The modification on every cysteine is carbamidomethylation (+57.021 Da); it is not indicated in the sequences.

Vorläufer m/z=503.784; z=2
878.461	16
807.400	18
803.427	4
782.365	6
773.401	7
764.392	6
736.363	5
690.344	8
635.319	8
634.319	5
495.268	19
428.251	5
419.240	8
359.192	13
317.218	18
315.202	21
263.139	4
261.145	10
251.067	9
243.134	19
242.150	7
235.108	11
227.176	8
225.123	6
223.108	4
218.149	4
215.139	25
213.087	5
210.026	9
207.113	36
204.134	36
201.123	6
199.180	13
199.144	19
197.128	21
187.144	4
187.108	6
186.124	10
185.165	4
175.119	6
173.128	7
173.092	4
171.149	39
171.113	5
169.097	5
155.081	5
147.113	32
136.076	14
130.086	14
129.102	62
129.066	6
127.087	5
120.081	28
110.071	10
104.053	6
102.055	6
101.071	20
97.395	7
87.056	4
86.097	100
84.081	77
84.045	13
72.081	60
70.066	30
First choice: KGEEFVLGK
How sure: 99%
Mods: none | Molecular formula: C46H75N11O14 | Theoretical neutral mass: 1005.5495 Da | Intensity explained: 51% | From protein: Malate dehydrogenase (PLOB_00047533, A0ABN8PVY9) | Protein's organism: Porites lobata | Neutral mass: 1005.553 Da | Stretches of unproven order: E3-V6
Annotated peaks: imm. V (72.08) | imm. E-H2O (84.05) | imm. K-NH3 (84.08) | imm. L/I (86.10) | imm. E (102.06) | imm. F (120.08) | y1-H2O (129.10) | y1-NH3 (130.09) | y1 (147.11) | b2-NH3 (169.10) | b2 (186.12) | y2-NH3 (187.11) | y2 (204.13) | y3 (317.22) | precursor-NH3^2 (495.27) | b6 (690.34) | b7 (803.43) | y8 (878.46)

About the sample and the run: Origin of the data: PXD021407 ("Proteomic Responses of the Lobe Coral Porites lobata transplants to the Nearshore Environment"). Taxonomy: Porites lobata. Cleaved with trypsin. Precursors were fragmented using HCD; instrument: Q Exactive.